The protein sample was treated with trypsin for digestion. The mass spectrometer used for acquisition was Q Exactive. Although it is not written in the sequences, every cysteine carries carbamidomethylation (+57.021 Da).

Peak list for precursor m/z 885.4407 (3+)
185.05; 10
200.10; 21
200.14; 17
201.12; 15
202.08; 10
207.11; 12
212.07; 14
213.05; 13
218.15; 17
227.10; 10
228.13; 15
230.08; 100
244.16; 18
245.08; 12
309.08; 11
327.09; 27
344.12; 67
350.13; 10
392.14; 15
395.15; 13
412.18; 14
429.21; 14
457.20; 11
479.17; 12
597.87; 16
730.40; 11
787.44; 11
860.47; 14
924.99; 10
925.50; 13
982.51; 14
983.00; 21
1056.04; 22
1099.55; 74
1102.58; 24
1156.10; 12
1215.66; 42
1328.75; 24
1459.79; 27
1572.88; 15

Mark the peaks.
218.15 = y2, 1102.58 = y10, 1215.66 = y11, 1328.75 = y12, 1459.79 = y13, 730.40 = y13²⁺, 1572.88 = y14, 860.47 = y15²⁺, 924.99 = y16²⁺, 982.51 = y17²⁺, 1056.04 = y18²⁺, 1099.55 = y19²⁺, 1156.10 = y20²⁺, 230.08 = b2, 344.12 = b3, 457.20 = b4, 200.14 = y2-H2O, 201.12 = y2-NH3, 212.07 = b2-H2O, 213.05 = b2-NH3, 327.09 = b3-NH3, 202.08 = a2, 429.21 = a4, 228.13 = internal-NI, 245.08 = internal-DE, 350.13 = internal-SFD, 392.14 = internal-FDE, 479.17 = internal-SFDE, 925.50 = y16²⁺+i, 983.00 = y17²⁺+i

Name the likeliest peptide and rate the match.
DNNISFDEFLMILNELRGSEVAK (0.99)

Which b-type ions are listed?
b2, b3 and b4.

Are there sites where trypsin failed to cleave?
missed=1; after R17.